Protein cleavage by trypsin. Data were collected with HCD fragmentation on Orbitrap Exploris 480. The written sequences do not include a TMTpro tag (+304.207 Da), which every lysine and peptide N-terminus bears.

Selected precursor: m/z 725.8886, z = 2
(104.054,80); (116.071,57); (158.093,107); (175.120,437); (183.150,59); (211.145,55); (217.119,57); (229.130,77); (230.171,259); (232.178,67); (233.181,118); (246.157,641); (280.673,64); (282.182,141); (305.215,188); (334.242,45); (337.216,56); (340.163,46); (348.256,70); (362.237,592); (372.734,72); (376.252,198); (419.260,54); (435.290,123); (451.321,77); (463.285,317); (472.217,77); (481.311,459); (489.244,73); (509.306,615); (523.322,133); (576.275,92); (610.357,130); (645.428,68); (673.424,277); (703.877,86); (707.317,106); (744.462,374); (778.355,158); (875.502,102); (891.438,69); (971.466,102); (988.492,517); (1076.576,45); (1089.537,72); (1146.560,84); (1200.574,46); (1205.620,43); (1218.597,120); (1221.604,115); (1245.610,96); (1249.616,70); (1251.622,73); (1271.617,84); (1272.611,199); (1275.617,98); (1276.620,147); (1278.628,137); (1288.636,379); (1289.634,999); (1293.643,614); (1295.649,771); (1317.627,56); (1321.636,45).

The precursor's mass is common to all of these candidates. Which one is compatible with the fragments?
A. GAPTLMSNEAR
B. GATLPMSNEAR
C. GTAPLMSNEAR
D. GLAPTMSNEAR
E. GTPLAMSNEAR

Best fit: E

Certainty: high, 99%
Interpreted peaks:
104.054  Imm-M
158.093  y1-NH3
175.120  y1
229.130  y2-NH3
246.157  y2
282.182  int PLA
305.215  whole tag
334.242  a1
362.237  b1
435.290  a2
463.285  b2
472.217  y4-NH3
489.244  y4
576.275  y5
645.428  a4
673.424  b4
707.317  y6
744.462  b5
778.355  y7
875.502  b6
891.438  y8
971.466  y9-NH3
988.492  y9
1076.576  b8
1089.537  y10
1205.620  b9